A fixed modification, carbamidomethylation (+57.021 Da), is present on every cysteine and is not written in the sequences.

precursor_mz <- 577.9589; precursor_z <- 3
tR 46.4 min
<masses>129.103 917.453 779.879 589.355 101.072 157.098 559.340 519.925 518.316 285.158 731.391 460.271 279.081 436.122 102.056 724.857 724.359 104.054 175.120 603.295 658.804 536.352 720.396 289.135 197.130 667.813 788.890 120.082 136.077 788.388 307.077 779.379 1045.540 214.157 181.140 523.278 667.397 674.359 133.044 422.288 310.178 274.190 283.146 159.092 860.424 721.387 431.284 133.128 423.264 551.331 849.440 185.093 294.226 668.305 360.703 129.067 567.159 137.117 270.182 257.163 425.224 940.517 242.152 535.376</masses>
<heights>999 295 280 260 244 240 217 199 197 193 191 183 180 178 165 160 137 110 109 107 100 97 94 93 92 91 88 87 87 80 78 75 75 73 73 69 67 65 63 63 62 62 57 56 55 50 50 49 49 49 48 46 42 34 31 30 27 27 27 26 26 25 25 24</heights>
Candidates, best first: {"GVQLECKGEGDVWVR": 0.99}
Modifications: only the fixed ones
Mass error: +8.0 ppm
Intensity explained: 64%
Protein match: Mothers against decapentaplegic homolog 4 (SMAD4, Q13485)
Taxon: Homo sapiens
Observed mass: 1730.855 Da
Stretches of unproven order: G1-V2
Peak labels: 101.072: imm Q, 102.056: imm E, 129.103: a2, 133.044: imm C(cam), 157.098: b2, 159.092: imm W, 175.120: y1, 214.157: internal-QL-CO, 242.152: internal-QL, 257.163: a3, 274.190: y2, 285.158: b3, 289.135: internal-CK, 460.271: y3, 523.278: y9++, 559.340: y4, 603.295: y10++, 658.804: y11-H2O++, 667.813: y11++, 674.359: y5, 724.359: y12++, 724.857: y12++ isotope, 731.391: y6, 779.379: b14++, 779.879: y13-NH3++, 788.388: y13++, 788.890: y13++ isotope, 860.424: y7, 917.453: y8, 1045.540: y9

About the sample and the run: The origin of the sample is Homo sapiens. Sample details: extract: whole proteome; method: triplex SILAC (light/medium/heavy), basic reversed-phase fractionation, Q Exactive; silac mix: light DMSO, medium lenalidomide 1 uM, heavy lenalidomide 10 uM; fraction: 21. Enzymatic digestion was performed using trypsin. The fragmentation method was HCD.